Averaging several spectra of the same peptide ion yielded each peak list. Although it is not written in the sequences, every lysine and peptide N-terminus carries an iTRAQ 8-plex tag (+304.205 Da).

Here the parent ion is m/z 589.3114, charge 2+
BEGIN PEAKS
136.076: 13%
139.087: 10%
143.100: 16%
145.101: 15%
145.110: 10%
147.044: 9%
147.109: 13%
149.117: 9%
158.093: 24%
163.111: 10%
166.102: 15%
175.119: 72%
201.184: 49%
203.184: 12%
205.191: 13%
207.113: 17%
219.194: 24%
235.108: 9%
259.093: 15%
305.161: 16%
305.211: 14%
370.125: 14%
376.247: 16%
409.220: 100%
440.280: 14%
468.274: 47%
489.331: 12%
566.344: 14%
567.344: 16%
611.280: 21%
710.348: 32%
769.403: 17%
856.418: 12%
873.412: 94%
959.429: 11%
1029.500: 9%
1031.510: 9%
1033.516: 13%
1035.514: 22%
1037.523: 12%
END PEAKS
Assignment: YVSDSFR
Estimated probability: 0.99
Other possibilities: none found
Chemical formula: C46[13C]7H80N13[15N]O16 | Bonds covered: 4 of 6 | Protein match: Phosphoenolpyruvate synthase (ppsA, P23538) | Protein's organism: Escherichia coli | Stretches of unproven order: S3-D4, S5-F6
Ion assignments:
BEGIN PEAKS
136.076: 13% immonium Y
139.087: 10% ?
143.100: 16% ?
145.101: 15% ?
145.110: 10% ?
147.044: 9% ?
147.109: 13% ?
149.117: 9% ?
158.093: 24% y1-NH3
163.111: 10% ?
166.102: 15% ?
175.119: 72% y1
201.184: 49% ?
203.184: 12% ?
205.191: 13% ?
207.113: 17% int SF-CO
219.194: 24% ?
235.108: 9% int SF
259.093: 15% ?
305.161: 16% y2-NH3
305.211: 14% intact tag
370.125: 14% ?
376.247: 16% ?
409.220: 100% y3
440.280: 14% a1
468.274: 47% b1
489.331: 12% ?
566.344: 14% ?
567.344: 16% b2
611.280: 21% y5
710.348: 32% y6
769.403: 17% b4
856.418: 12% ?
873.412: 94% ?
959.429: 11% ?
1029.500: 9% ?
1031.510: 9% ?
1033.516: 13% ?
1035.514: 22% ?
1037.523: 12% ?
END PEAKS

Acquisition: Source species: Escherichia coli. Peptides were fragmented with HCD.